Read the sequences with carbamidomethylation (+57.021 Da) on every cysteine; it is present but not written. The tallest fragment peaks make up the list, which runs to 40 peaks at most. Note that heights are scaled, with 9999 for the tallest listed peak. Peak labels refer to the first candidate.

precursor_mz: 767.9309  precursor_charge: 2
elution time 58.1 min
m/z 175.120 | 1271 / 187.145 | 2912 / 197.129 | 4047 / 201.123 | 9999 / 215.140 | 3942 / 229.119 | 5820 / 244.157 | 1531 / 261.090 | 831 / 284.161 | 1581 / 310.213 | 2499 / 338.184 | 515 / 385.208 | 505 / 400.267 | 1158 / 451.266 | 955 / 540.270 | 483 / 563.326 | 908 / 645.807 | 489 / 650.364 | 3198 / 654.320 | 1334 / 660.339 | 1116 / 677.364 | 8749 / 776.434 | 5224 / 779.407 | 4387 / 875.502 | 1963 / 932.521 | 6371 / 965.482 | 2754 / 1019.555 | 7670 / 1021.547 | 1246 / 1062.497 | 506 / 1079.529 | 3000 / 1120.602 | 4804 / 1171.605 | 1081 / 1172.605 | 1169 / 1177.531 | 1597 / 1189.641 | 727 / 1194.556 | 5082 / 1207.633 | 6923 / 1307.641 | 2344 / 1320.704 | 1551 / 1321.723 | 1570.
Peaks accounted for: y1 = 175.120, y2 = 338.184, y3 = 451.266, y5 = 677.364, y6 = 776.434, y7 = 875.502, y8 = 932.521, y9 = 1019.555, y10 = 1120.602, y11 = 1207.633, b2 = 215.140, y5-NH3 = 660.339, b2-H2O = 197.129, b3-H2O = 310.213, a2 = 187.145, internal LS = 201.123
Potential peptides:
- ITLSTSGVVPEIYR, 0.99
Mods: none
Calculated monoisotopic mass: 1533.8403 Da
Explained intensity: 61%
Cleavages seen: 11 of 13
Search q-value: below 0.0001
Protein: Dual-specificity RNA methyltransferase RlmN (rlmN, Q57FT9)
Residues: 238-251
Measured neutral mass: 1533.847 Da
Residues whose order the peaks leave open: I1-T2, P10-E11
Further peaks fit a co-eluting peptide: DILDNWESYRPK (2+), giving b2 = 229.119, y3 = 400.267, y5 = 650.364, y6 = 779.407, y7 = 965.482, y8 = 1079.529, y9 = 1194.556, y10 = 1307.641

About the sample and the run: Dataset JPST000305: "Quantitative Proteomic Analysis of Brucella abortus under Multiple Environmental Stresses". Organism of origin: Brucella abortus. Recorded for this sample: strain: 104-M; material: cells. Proteins were cut into peptides with trypsin. What were the spectra measured on? Q Exactive.